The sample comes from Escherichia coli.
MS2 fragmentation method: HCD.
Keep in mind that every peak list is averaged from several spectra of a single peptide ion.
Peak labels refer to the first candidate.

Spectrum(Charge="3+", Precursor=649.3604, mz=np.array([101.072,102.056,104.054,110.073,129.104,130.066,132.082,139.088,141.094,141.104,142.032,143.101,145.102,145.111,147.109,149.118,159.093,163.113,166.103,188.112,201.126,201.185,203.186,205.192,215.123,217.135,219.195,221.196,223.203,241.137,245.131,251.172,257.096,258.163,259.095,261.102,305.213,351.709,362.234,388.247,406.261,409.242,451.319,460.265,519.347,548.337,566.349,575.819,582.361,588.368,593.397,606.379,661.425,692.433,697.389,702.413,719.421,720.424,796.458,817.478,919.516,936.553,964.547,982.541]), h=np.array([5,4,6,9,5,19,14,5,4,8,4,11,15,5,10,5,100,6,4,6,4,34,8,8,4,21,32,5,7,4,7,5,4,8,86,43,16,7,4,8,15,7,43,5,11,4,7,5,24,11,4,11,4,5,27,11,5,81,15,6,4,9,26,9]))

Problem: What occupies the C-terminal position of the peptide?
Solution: Lysine [K].

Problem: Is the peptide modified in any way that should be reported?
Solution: Affirmative: an iTRAQ 8-plex tag on the N-terminus and an iTRAQ 8-plex tag on K11.

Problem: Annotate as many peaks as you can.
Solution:
immonium M	104.054
immonium W	159.093
internal-LS	201.126
internal-PF-28	217.135
internal-PF	245.131
whole tag	305.213
b1	406.261
y1	451.319
b2	519.347
y2	582.361
b3-18	588.368
b3	606.379
a4	692.433
y3	697.389
b4-18	702.413
b4	720.424
y4	796.458
b5	817.478
a6	936.553
b6	964.547
y5	982.541

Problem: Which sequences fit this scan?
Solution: (+304.21)-TLSNPFWVDMK(+304.21)
Assignment confidence: 99%
Runners-up: none in contention

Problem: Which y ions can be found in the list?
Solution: y1, y2, y3, y4 and y5.